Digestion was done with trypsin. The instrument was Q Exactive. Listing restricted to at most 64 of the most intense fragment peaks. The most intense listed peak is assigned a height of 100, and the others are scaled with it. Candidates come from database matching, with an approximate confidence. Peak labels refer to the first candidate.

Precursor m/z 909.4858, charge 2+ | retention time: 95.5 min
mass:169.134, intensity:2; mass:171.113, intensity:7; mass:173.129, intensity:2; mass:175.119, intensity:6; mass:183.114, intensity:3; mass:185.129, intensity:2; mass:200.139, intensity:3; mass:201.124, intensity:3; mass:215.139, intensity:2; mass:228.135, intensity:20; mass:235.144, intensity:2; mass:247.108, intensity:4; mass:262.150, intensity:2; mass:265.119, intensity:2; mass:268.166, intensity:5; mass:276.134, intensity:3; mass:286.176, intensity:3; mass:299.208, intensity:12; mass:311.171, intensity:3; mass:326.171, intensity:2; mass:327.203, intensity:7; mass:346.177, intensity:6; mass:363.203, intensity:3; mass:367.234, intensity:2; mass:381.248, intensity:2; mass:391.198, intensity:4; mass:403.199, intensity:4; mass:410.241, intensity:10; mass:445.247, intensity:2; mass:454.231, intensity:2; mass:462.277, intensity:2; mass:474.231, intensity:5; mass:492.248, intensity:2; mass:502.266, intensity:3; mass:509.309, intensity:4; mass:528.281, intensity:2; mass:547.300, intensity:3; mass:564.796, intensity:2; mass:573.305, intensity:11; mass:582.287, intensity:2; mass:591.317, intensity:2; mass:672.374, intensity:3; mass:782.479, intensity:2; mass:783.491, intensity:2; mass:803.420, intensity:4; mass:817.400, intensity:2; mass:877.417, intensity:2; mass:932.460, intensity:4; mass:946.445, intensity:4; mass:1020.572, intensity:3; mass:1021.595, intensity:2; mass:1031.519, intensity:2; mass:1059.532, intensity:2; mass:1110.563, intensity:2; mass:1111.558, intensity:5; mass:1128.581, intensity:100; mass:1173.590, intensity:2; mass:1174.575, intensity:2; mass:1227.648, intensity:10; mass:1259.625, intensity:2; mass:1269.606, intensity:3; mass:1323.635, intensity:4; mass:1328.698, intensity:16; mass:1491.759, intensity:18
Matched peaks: {"y1 +R": 175.119, "y2 +S": 262.150, "y4 +WV": 547.300, "y6 +QQ": 803.420, "y7 +E": 932.460, "y9 +PV": 1128.581, "y9^2": 564.796, "y10 +V": 1227.648, "y11 +T": 1328.698, "y12 +Y": 1491.759, "b2 +VA": 171.113, "b3 +G": 228.135, "b4 +V": 327.203, "b6 +YT": 591.317, "y9-H2O": 1110.563, "y9-NH3": 1111.558, "b6-H2O": 573.305, "b7-H2O": 672.374, "a3": 200.139, "a4": 299.208, "int. TV-CO": 173.129, "int. TV-H2O": 183.114, "int. TV": 201.124, "int. YT-H2O": 247.108, "int. YT": 265.119, "int. PVE": 326.171, "int. AGVY": 391.198, "int. PVEQ": 454.231, "int. PVEQQ": 582.287}
Rank 1: VAGVYTVPVEQQWVSR (confident)
PTMs: none | Elemental formula: C83H128N22O24 | Calculated monoisotopic mass: 1816.9472 Da | Intensity explained: 72% | Backbone bonds with an ion: 11 of 15 | Neutral mass: 1816.957 Da | Residues the ladder does not order: V1-A2, P8-V9, W13-V14